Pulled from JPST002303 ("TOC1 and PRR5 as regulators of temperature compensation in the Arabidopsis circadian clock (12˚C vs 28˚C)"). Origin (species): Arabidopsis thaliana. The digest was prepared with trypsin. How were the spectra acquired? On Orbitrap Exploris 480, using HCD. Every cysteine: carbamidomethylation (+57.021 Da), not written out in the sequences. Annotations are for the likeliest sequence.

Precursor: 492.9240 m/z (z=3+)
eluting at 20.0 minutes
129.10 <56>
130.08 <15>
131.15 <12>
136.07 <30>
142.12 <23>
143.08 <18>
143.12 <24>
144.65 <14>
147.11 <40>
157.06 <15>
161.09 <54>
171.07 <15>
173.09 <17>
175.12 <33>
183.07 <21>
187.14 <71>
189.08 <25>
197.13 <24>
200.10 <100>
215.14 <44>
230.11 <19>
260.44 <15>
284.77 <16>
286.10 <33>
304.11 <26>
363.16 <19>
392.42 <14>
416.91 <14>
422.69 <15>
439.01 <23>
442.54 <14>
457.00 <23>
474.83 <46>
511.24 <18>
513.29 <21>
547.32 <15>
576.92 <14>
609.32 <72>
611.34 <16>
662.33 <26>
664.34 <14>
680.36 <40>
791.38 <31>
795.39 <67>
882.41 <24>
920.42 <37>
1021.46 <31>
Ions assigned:
| m/z | ion |
|---|---|
| 147.11 | y1 |
| 547.32 | y5 |
| 662.33 | y6 |
| 791.38 | y7 |
| 920.42 | y8 |
| 1021.46 | y9 |
| 511.24 | y9(2+) |
| 215.14 | b2 |
| 129.10 | y1-H2O |
| 130.08 | y1-NH3 |
| 197.13 | b2-H2O |
| 187.14 | a2 |
| 230.11 | int. TAG |
Interpretation: LTAGLTEEDAKNSK
Est. probability: 90%
Mods: none | Monoisotopic mass: 1475.7468 Da | Backbone bonds with an ion: 7 of 13 | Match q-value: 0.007 | Residues the ladder does not order: L1-T2, A3-L5, A10-S13